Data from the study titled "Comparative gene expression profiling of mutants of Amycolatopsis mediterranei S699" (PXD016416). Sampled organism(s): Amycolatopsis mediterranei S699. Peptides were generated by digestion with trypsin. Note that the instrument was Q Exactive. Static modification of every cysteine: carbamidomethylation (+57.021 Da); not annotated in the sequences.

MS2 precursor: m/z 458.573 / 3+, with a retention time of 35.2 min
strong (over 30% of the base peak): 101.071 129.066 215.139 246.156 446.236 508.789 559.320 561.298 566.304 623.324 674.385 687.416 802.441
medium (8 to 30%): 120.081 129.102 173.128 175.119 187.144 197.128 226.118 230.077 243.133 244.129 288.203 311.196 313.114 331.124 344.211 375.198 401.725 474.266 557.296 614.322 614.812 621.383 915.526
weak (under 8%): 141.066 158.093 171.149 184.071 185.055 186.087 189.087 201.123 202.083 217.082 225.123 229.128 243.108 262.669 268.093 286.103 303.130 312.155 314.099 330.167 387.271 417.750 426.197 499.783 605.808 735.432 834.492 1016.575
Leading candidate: GANDTLDKLAEAR (confidence 99%)
Molecular formula: C56H96N18O22; Explained intensity: 71%; Bond coverage: 11 of 12; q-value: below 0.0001; Protein: Superoxide dismutase (RAM_43515, A0A9R0P6M6); Location: 39-51; Taxon: Amycolatopsis mediterranei; Measured neutral mass: 1372.697 Da
Fragment ions: 175.119 -> y1, 246.156 -> y2, 375.198 -> y3, 446.236 -> y4, 559.320 -> y5, 687.416 -> y6, 344.211 -> y6++, 802.441 -> y7, 401.725 -> y7++, 915.526 -> y8, 1016.575 -> y9, 508.789 -> y9++, 566.304 -> y10++, 623.324 -> y11++, 129.066 -> b2, 243.108 -> b3, 158.093 -> y1-NH3, 229.128 -> y2-NH3, 499.783 -> y9-H2O++, 557.296 -> y10-H2O++, 614.322 -> y11-H2O++, 614.812 -> y11-NH3++, 101.071 -> a2, 186.087 -> int. AN, 187.144 -> int. TL-CO, 189.087 -> int. DT-CO, 197.128 -> int. TL-H2O, 202.083 -> int. ND-CO, 215.139 -> int. TL, 217.082 -> int. DT, 230.077 -> int. ND, 244.129 -> int. DK, 312.155 -> int. DTL-H2O, 313.114 -> int. NDT-H2O, 330.167 -> int. DTL, 331.124 -> int. NDT